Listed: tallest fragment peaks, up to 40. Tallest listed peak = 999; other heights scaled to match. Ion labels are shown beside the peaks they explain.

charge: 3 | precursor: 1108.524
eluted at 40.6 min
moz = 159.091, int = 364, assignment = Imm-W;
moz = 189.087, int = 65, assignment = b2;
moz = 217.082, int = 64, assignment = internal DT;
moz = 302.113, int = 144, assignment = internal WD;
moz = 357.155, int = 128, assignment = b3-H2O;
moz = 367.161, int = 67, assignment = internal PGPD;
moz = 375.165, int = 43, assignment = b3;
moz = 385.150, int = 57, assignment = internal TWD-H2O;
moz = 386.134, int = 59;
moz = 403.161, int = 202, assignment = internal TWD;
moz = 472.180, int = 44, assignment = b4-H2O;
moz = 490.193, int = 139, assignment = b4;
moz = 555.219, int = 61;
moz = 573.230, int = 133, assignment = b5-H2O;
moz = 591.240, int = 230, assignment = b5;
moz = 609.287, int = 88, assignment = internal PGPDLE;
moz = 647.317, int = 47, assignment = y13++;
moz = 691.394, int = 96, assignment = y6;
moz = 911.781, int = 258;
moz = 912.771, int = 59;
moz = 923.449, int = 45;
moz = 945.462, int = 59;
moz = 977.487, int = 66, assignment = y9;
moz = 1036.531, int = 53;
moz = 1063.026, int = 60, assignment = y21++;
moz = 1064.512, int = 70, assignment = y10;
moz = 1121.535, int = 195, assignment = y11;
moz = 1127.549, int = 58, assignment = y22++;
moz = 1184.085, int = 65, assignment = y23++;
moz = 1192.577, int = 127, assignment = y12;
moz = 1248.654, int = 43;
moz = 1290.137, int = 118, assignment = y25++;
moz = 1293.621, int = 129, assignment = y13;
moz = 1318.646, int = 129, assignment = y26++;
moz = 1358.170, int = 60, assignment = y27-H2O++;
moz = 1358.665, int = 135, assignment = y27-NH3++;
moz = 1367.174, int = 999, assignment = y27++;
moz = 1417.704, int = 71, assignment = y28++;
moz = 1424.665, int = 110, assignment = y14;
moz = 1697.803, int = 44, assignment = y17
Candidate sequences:
  STWDTPGPDLESLNLSSVMTAGSGNDMSAVRK (confidence 99%)
Modifications: none
Protein: Verru_Chthon cassette protein A (Amuc_0172, B2ULX2)
Location: 250-281

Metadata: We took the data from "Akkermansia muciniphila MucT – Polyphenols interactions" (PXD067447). The sample under study is from Akkermansia muciniphila ATCC BAA-835. Digested with trypsin. Tandem mass spectra were obtained on Orbitrap Exploris 480 by means of HCD fragmentation.